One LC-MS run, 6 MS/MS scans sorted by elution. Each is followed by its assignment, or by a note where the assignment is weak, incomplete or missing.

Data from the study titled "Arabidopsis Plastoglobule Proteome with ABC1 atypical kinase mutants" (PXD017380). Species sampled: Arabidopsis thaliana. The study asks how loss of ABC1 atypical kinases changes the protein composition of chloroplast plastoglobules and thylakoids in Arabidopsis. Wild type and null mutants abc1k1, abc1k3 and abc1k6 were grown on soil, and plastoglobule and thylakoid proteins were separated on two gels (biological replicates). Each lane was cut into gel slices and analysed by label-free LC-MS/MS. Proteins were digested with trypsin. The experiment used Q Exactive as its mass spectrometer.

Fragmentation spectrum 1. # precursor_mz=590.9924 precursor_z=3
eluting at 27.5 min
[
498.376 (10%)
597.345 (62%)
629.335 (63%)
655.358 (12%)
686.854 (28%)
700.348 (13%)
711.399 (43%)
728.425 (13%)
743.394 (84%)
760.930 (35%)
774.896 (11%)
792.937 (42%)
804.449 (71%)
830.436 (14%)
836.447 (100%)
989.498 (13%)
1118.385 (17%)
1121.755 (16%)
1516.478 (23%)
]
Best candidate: VSVLDIRPNTKPEM(+15.99)R (prob. 90%)
Molecular formula: C75H131N23O24S | Theoretical neutral mass: 1769.9458 Da | Share of listed intensity explained: 79%
Matched peaks:
m/z 629.335: y10++
m/z 686.854: y11++
m/z 743.394: y12++
m/z 792.937: y13++
m/z 836.447: y14++
m/z 597.345: y10-CH4SO++
m/z 711.399: y12-CH4SO++
m/z 760.930: y13-CH4SO++
m/z 804.449: y14-CH4SO++

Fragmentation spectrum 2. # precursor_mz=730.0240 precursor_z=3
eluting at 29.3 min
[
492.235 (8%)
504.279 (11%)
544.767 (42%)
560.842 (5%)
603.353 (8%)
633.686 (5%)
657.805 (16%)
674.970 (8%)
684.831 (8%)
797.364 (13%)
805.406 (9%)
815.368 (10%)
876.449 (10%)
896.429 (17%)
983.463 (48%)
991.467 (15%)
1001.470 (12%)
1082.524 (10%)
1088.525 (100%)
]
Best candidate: VYHQEASVSVPDASDVGVNSK (prob. 90%)
Molecular formula: C93H146N26O35 | Theoretical neutral mass: 2187.0444 Da | Share of listed intensity explained: 88%
Matched peaks:
m/z 504.279: y5+
m/z 603.353: y6+
m/z 805.406: y8+
m/z 876.449: y9+
m/z 991.467: y10+
m/z 1088.525: y11+
m/z 544.767: y11++
m/z 815.368: b7+
m/z 1001.470: b9+
m/z 797.364: b7-H2O+
m/z 896.429: b8-H2O+
m/z 983.463: b9-H2O+
m/z 492.235: b9-H2O++
m/z 1082.524: b10-H2O+

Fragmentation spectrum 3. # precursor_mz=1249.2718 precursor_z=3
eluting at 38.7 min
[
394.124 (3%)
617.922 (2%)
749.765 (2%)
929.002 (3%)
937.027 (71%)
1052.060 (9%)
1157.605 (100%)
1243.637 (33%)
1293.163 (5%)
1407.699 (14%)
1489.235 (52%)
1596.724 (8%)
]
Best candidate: IYDYDVYNDVGDPDNDPELARPVIGGLTHPYPR (prob. 60%); alternatively anything else (prob. 40%)
Matched peaks:
m/z 937.027: y17++
m/z 1157.605: y21++
m/z 1243.637: y23++
m/z 1293.163: y24++
m/z 1407.699: y26++
m/z 1489.235: y27++
m/z 394.124: internal-DYD

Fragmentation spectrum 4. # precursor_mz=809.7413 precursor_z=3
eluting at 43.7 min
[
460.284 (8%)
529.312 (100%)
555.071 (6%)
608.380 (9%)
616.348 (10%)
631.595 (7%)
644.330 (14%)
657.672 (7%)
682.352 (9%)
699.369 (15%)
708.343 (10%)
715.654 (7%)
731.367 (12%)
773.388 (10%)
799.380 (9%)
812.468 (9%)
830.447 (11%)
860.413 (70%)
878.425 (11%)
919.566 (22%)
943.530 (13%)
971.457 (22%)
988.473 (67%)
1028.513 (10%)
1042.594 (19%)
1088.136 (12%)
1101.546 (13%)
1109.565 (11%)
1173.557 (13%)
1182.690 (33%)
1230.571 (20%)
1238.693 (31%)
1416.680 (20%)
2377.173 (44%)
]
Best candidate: ATNIDAILQAADEIQSEDPSVAR (prob. 90%)
Molecular formula: C101H167N29O40 | Theoretical neutral mass: 2426.1925 Da | Share of listed intensity explained: 51%
Matched peaks:
m/z 529.312: y5+
m/z 644.330: y6+
m/z 773.388: y7+
m/z 860.413: y8+
m/z 988.473: y9+
m/z 1101.546: y10+
m/z 1416.680: y13+
m/z 699.369: b7+
m/z 971.457: y9-NH3+
m/z 799.380: y15-H2O++
m/z 682.352: b7-NH3+

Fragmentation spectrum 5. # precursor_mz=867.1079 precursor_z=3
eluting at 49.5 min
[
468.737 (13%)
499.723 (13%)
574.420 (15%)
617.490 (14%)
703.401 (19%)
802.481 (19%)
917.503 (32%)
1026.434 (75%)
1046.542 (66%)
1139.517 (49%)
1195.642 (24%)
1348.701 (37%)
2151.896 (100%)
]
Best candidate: TDRFDGNGYLISTIEDVVTTLNR (prob. 90%)
Molecular formula: C112H179N31O40 | Theoretical neutral mass: 2598.2926 Da | Share of listed intensity explained: 55%
Matched peaks:
m/z 703.401: y6+
m/z 802.481: y7+
m/z 917.503: y8+
m/z 1046.542: y9+
m/z 1026.434: b9+
m/z 1139.517: b10+

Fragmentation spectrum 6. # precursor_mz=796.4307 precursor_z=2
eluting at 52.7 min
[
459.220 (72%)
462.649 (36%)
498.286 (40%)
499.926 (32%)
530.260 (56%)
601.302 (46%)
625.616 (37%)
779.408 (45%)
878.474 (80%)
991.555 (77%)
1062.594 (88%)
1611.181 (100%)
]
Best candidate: (-17.03)-QSLFAALVQEYALR (prob. 90%)
Molecular formula: C74H114N18O21 | Theoretical neutral mass: 1590.8406 Da | Share of listed intensity explained: 66%
Matched peaks:
m/z 779.408: y6+
m/z 878.474: y7+
m/z 991.555: y8+
m/z 1062.594: y9+
m/z 459.220: b4+
m/z 530.260: b5+
m/z 601.302: b6+